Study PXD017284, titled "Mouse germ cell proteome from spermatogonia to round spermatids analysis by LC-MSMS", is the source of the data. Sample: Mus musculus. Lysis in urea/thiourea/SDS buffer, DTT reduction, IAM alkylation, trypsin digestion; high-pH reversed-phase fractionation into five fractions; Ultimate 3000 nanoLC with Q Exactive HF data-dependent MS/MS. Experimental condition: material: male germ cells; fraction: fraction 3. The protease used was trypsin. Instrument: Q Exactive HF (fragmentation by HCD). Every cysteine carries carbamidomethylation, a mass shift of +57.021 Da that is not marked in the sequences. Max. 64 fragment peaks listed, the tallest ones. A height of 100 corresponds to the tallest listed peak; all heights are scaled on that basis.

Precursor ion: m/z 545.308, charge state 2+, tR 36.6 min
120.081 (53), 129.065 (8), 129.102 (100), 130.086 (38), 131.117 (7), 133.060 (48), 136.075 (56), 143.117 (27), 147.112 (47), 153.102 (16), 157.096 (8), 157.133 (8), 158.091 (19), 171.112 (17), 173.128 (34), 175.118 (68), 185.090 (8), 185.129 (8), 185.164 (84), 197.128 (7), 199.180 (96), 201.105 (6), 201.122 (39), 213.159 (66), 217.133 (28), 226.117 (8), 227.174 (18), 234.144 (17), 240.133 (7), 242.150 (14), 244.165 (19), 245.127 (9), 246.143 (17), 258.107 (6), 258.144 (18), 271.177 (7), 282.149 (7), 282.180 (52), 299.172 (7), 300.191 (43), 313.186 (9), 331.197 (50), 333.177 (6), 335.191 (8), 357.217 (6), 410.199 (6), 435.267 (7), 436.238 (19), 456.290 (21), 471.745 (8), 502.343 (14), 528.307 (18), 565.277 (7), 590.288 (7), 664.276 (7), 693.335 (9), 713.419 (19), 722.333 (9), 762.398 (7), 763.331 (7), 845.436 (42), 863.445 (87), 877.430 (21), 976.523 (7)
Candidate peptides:
  LIGLQETSTK	0.99
PTMs: none
Calculated monoisotopic mass: 1088.6077 Da
Bond coverage: 7 of 9
Protein: DNA polymerase zeta catalytic subunit (Rev3l, Q61493)
Protein positions: 836-845
Taxon: Mus musculus
Peaks accounted for:
y1+ +K: 147.112
y3+ +ST: 335.191
y4+ +T: 436.238
y5+ +E: 565.277
y6+ +Q: 693.335
y8+ +GL: 863.445
y9+ +I: 976.523
b2+ +LI: 227.174
y1-H2O+: 129.102
y1-NH3+: 130.086
y8-H2O+: 845.436
a2+: 199.180
GLQ internal: 299.172